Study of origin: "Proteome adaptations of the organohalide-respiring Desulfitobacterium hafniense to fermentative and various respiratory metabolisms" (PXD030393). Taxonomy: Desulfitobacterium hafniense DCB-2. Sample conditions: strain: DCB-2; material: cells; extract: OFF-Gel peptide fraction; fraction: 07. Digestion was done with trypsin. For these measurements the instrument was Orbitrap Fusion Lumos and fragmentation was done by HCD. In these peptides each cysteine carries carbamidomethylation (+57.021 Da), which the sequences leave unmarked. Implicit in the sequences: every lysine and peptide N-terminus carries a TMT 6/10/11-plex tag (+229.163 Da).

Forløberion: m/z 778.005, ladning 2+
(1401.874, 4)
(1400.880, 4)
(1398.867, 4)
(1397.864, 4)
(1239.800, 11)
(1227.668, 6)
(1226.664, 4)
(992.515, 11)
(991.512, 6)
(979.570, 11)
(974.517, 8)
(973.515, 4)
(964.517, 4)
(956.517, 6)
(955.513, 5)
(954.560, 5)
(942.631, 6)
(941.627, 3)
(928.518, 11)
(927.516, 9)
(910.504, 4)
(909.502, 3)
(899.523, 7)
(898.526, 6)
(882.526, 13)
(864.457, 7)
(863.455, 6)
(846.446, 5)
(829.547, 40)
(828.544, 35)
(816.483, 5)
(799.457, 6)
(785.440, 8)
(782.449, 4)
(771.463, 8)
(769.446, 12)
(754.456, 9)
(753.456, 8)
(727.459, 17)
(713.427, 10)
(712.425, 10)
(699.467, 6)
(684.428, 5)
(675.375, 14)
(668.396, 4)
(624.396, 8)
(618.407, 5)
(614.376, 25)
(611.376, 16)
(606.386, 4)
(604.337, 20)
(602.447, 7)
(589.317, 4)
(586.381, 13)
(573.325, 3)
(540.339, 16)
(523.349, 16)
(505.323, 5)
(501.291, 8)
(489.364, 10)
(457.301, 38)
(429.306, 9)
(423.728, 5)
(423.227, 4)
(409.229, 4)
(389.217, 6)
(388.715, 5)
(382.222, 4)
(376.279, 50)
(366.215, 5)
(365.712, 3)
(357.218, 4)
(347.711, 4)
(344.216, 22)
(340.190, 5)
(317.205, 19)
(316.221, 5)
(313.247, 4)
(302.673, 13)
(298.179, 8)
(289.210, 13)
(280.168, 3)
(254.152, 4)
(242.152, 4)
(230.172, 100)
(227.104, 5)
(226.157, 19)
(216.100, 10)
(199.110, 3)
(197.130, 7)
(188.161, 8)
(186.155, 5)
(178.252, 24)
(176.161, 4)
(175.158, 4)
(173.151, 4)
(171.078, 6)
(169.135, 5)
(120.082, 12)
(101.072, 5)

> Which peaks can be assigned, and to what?
230.172 intact tag, 376.279 y1, 828.544 y5, 614.376 b4, 317.205 b1, 727.459 b5, 289.210 a1, 586.381 a4, 489.364 y2, 501.291 b3, 298.179 internal-PSL, 602.447 y3, 699.467 a5, 340.190 internal-IPE, 941.627 y6, 280.168 internal-PSL-H2O

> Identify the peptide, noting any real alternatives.
SPSLIPEILK
Certainty: 0.99
Runners-up: none

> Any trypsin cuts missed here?
Zero.

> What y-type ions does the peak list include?
y1, y2, y3, y5 and y6.

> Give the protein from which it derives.
Cystathionine gamma-synthase (Dhaf_1383, B8G2C1), residues 302 to 311.

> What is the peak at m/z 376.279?
m/z 376.279 = y1; the last residue (K), charge 1+.